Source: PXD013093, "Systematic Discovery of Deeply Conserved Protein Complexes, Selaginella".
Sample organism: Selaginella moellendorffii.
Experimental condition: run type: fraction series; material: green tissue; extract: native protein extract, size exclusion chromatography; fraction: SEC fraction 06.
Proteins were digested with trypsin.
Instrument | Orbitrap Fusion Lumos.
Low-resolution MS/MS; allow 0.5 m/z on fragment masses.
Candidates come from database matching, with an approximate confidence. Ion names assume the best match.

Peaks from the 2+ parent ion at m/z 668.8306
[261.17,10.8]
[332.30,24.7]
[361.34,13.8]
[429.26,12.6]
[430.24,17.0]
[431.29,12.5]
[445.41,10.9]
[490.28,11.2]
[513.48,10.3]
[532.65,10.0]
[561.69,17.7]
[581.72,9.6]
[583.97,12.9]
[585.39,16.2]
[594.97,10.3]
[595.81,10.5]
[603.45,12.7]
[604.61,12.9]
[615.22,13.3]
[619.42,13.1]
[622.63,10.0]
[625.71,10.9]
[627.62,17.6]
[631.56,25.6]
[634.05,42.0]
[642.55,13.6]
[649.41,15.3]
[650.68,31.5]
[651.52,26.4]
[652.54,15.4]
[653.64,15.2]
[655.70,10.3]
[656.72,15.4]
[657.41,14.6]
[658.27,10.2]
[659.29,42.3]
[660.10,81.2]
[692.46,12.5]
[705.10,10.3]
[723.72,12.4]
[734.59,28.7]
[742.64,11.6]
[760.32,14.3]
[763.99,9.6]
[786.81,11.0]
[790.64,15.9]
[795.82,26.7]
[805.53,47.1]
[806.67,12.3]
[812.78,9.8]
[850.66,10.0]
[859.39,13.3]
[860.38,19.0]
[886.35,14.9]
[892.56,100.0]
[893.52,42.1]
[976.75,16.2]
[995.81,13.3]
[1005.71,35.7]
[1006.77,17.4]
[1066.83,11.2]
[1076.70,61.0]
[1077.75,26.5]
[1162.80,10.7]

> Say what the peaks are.
ion	m/z
y2	361.34
y3	490.28
y4	619.42
y5	734.59
y6	805.53
y7	892.56
y8	1005.71
y9	1076.70
b2	261.17
b3	332.30
b4	445.41
b5	532.65
b6	603.45
b9	976.75
b10	1162.80
p-18(2+)	660.10
y6 M+1	806.67
y7 M+1	893.52
y8 M+1	1006.77
y9 M+1	1077.75

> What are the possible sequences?
FLALSADEEWR
How sure: very high

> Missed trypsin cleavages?
No, none.

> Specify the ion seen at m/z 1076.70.
That's y9 at m/z 1076.70, in other words the last 9 residues (ALSADEEWR), charge 1+.